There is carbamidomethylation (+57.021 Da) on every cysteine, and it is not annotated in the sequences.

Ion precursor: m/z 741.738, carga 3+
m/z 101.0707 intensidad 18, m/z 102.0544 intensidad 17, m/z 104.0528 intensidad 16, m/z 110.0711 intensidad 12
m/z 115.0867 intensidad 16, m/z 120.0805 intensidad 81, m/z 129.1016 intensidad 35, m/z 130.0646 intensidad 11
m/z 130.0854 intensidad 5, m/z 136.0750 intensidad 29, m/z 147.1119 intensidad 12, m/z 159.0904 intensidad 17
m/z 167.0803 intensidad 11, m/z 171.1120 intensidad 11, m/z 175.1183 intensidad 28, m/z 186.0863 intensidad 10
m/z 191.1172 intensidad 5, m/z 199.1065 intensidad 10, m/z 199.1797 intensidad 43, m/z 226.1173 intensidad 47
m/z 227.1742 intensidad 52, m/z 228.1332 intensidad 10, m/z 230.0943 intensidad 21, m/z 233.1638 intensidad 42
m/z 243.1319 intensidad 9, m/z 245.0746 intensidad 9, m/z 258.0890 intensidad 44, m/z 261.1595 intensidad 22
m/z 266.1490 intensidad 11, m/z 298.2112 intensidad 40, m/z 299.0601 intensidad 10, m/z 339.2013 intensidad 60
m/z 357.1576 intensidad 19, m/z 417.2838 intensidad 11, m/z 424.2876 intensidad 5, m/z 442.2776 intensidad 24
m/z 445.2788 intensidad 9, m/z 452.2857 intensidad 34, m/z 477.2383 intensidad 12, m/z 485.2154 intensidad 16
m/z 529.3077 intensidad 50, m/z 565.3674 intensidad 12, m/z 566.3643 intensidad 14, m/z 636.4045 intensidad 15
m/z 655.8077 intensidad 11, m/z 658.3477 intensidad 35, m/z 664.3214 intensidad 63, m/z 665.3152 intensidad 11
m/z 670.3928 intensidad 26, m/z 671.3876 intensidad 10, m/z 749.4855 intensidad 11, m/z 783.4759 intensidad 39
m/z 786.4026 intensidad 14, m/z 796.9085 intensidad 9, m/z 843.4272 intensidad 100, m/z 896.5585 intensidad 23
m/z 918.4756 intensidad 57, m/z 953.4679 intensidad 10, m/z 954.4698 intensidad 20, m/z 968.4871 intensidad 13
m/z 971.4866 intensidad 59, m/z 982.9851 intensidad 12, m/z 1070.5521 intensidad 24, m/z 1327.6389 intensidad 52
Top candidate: LLAFPQLLPCVQGQESGPLR
Confidence in the match: almost certain, 99%
Other candidates: none close
Formula: C100H163N27O28S | Monoisotopic mass: 2222.1882 Da | Backbone bonds with an ion: 14 of 19 | Organism: Homo sapiens | Neutral mass: 2222.192 Da | Residues the ladder does not order: P5-Q6, P9-C10, G17-L19
Labelled peaks: Q immonium 101.0707; E immonium 102.0544; F immonium 120.0805; y1 175.1183; internal-QG 186.0863; a2 199.1797; internal-PQ 226.1173; b2 227.1742; internal-VQ 228.1332; internal-PC-CO 230.0943; internal-PC 258.0890; b3 298.2112; internal-PQL 339.2013; internal-PCV 357.1576; a4 417.2838; y4 442.2776; b4 445.2788; internal-PQLL 452.2857; y9-H2O^2 477.2383; internal-PCVQ 485.2154; y5 529.3077; y12-NH3^2 655.8077; y6 658.3477; y12^2 664.3214; b6 670.3928; b7 783.4759; y7 786.4026; y8 843.4272; b8 896.5585; y9-H2O 953.4679; y9-NH3 954.4698; y9 971.4866; y10 1070.5521; y12 1327.6389

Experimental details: The biological source of the sample is Homo sapiens. Sample details: material: ejaculated spermatozoa. enzyme=trypsin. Fragmented by HCD.